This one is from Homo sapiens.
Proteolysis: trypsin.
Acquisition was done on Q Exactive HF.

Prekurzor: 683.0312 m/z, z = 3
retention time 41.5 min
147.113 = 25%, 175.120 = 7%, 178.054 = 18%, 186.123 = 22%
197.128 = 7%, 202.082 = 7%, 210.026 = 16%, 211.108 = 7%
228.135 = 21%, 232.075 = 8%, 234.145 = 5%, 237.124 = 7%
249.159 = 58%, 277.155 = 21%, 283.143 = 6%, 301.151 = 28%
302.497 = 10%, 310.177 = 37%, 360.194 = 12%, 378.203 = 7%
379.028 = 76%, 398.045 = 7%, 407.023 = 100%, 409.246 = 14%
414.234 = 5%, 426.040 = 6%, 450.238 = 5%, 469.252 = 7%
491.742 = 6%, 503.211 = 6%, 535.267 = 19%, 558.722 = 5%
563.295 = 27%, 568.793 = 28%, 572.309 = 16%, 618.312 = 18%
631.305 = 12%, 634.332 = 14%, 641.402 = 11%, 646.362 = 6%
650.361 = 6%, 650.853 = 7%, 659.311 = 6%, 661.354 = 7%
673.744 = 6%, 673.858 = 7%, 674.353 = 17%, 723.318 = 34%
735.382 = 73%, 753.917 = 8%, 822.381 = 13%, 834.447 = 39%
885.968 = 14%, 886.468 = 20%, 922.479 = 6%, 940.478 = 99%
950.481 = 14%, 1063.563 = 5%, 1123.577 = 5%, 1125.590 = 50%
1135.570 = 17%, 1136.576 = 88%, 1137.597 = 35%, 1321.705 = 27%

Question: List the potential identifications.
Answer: LYTYGKPVPGHVTVSIC[Carbamidomethyl]R
ID confidence: 0.99
Lower-ranked matches: none

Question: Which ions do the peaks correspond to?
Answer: 175.120 is y1 +R | 535.267 is y4 +SIC[Carbamidomethyl] | 634.332 is y5 +V | 735.382 is y6 +T | 834.447 is y7 +V | 1125.590 is y10 +PGH | 563.295 is y10++ | 1321.705 is y12 +PV | 661.354 is y12++ | 753.917 is y14++ +GK | 885.968 is y16++ +TY | 277.155 is b2 +LY | 378.203 is b3 +T | 360.194 is b3-H2O | 249.159 is a2 | 450.238 is TYGK internal | 886.468 is y16++ isotope

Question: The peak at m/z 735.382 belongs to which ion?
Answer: m/z: 735.382 | Ion: y6 | Description: the last 6 residues (TVSICR), charge 1+